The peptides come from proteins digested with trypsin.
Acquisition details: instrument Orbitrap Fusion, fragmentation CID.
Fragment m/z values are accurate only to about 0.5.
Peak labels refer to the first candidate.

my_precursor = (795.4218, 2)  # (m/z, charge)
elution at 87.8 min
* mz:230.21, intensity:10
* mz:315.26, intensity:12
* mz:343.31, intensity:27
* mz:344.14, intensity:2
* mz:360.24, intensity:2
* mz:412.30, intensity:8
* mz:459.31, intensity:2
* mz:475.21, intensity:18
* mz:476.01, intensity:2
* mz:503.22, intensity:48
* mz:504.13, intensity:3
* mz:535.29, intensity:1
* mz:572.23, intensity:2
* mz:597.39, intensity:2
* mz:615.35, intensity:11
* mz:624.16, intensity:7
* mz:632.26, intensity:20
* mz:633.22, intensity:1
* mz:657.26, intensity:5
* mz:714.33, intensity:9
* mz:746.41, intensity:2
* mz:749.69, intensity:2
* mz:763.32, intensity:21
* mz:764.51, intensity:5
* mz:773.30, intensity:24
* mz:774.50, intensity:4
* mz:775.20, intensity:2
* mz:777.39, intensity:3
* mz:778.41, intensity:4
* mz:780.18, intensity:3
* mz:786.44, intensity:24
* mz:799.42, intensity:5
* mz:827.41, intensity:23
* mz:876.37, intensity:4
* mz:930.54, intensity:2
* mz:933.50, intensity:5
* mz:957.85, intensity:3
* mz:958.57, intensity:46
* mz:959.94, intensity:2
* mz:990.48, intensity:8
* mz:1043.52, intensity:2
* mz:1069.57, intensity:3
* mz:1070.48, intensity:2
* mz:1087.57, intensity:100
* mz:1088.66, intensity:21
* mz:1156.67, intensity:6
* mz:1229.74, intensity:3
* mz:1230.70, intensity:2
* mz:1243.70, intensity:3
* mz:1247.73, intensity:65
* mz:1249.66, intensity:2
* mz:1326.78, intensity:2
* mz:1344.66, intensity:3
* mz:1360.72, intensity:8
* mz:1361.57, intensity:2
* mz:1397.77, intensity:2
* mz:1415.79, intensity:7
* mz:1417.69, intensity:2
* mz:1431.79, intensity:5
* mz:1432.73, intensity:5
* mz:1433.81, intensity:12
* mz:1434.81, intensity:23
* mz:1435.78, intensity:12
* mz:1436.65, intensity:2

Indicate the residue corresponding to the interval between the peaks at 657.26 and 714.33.
Observed difference: 57.07. Matching residue: glycine (G). Residue mass: 57.02.

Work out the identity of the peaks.
535.29: y(5)
632.26: y(6)
763.32: y(7)
876.37: y(8)
933.50: y(9)
990.48: y(10)
1087.57: y(11)
1247.73: y(12)
343.31: b(1)
503.22: b(2)
657.26: b(4)
714.33: b(5)
827.41: b(6)
958.57: b(7)
1156.67: b(9)
1243.70: b(10)
1344.66: b(11)
1415.79: b(12)
1069.57: y(11)-H2O
1229.74: y(12)-H2O
1397.77: b(12)-H2O
315.26: a(1)
475.21: a(2)
572.23: a(3)
799.42: a(6)
615.35: y(6)-NH3 or y(12)-H2O^2
786.44: prec-H2O^2
504.13: b(2) isotope
633.22: y(6) isotope
764.51: y(7) isotope
1088.66: y(11) isotope

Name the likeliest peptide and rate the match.
[TMT6plex]-LC[Carbamidomethyl]PGGIMPTSTAR
How sure: 99%